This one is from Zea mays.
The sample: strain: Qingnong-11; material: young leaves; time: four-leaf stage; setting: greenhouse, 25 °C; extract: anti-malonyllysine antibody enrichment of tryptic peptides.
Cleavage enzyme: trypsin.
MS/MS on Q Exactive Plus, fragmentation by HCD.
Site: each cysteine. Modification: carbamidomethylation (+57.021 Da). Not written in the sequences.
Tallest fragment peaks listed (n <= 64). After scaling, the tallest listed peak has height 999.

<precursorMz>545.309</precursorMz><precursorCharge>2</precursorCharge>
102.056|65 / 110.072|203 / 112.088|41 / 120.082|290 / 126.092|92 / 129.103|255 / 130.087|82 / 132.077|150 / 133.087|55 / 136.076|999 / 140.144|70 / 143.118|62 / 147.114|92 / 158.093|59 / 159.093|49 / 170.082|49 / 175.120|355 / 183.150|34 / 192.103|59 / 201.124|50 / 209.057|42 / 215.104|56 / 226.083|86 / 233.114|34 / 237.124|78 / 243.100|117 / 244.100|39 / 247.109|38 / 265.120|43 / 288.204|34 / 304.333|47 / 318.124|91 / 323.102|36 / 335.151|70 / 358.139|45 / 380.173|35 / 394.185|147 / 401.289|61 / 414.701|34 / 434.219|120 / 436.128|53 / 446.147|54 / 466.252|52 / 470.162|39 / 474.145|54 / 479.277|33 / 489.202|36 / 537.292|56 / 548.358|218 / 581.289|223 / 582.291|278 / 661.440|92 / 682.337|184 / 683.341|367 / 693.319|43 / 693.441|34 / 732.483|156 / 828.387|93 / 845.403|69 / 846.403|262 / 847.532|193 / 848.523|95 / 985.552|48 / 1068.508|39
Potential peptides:
1. NQDAIFLLR, probability 0.99
Monoisotopic mass: 1088.5978 Da
Bonds covered: 6 of 8
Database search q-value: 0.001
Stretches of unproven order: N1-D3
Fragment ions: imm(R-NH3) (112.09), imm(F) (120.08), y1-NH3 (158.09), y1 (175.12), b2-NH3 (226.08), y2 (288.20), b3 (358.14), y3 (401.29), y8-H2O++ (479.28), y4 (548.36), y5 (661.44), y6 (732.48)